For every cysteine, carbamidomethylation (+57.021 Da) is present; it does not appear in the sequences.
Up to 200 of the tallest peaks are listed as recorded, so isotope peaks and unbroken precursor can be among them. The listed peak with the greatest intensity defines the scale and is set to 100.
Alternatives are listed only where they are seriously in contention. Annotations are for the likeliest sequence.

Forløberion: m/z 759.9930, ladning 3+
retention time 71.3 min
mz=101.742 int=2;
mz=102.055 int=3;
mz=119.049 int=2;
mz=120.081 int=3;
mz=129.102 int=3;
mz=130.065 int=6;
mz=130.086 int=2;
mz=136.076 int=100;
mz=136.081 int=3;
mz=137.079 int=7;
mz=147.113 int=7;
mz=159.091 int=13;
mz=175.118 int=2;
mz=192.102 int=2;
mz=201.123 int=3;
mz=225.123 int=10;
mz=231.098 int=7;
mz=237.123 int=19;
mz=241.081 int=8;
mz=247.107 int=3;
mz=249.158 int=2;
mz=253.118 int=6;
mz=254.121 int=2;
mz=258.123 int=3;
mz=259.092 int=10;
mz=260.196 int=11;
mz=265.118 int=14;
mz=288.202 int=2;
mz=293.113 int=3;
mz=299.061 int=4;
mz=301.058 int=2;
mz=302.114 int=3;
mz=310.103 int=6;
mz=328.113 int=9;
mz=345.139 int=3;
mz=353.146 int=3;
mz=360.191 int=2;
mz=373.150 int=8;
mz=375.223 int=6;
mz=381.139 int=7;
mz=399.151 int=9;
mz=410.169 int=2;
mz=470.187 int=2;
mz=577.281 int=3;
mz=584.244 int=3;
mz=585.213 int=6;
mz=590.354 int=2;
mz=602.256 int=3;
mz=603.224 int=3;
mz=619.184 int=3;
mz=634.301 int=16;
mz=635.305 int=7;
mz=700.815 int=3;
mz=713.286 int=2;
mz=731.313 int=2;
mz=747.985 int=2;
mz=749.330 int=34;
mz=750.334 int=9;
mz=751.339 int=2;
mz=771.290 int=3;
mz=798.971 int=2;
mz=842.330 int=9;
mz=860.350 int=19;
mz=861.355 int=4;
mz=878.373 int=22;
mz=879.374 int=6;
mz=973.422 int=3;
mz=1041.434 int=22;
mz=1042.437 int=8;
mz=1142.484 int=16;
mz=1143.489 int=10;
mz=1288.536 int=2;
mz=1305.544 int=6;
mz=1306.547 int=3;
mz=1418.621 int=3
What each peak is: a1+ = 102.055 | y1-H2O+ = 129.102 | y1-NH3+ = 130.086 | immonium Y = 136.076 | immonium Y 13C = 137.079 | y1+ = 147.113 | immonium W = 159.091 | a2+ = 231.098 | internal-YT-CO = 237.123 | b2-H2O+ = 241.081 | internal-YT-H2O = 247.107 | internal-WA = 258.123 | b2+ = 259.092 | y2+ = 260.196 | internal-YT = 265.118 | internal-YE = 293.113 | internal-DW = 302.114 | b3-H2O+ = 328.113 | internal-SAAD = 345.139 | internal-ADW = 373.150 | y3+ = 375.223 | b4-H2O+ = 399.151 | b5-H2O+ = 470.187 | y5+ = 577.281 | b6-H2O+ = 585.213 | b6+ = 603.224 | y6+ = 634.301 | y6+ 13C = 635.305 | y12-H2O++ = 700.815 | y7-H2O+ = 731.313 | y7+ = 749.330 | y7+ 13C = 750.334 | y7+ 13C2 = 751.339 | b7-H2O+ = 771.290 | b8-H2O+ = 842.330 | y8+ = 878.373 | y8+ 13C = 879.374 | b9+ = 973.422 | y9+ = 1041.434 | y9+ 13C = 1042.437 | y10+ = 1142.484 | y10+ 13C = 1143.489 | y11+ = 1305.544 | y11+ 13C = 1306.547 | y12+ = 1418.621
Proposed peptide: EESAADWALYTYEDGSDDLK (very strong, 99%)
Chemical formula: C99H140N22O40
Theoretical neutral mass: 2276.9597 Da
Precursor error: -1.1 ppm
Share of listed intensity explained: 80%
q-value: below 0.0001
Protein: Drebrin (Dbn1, Q9QXS6)
Residues: 23-42
Protein's organism: Mus musculus
Measured neutral mass: 2276.957 Da
Order not shown by the fragments: S3-D6, W7-A8, S16-D17

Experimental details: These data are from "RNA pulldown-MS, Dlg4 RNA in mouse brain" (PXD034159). This one is from Mus musculus. Sample details: material: brain lysate; extract: RNA pulldown eluate (biotin elution). Cleavage enzyme: trypsin. MS/MS acquired on Q Exactive HF.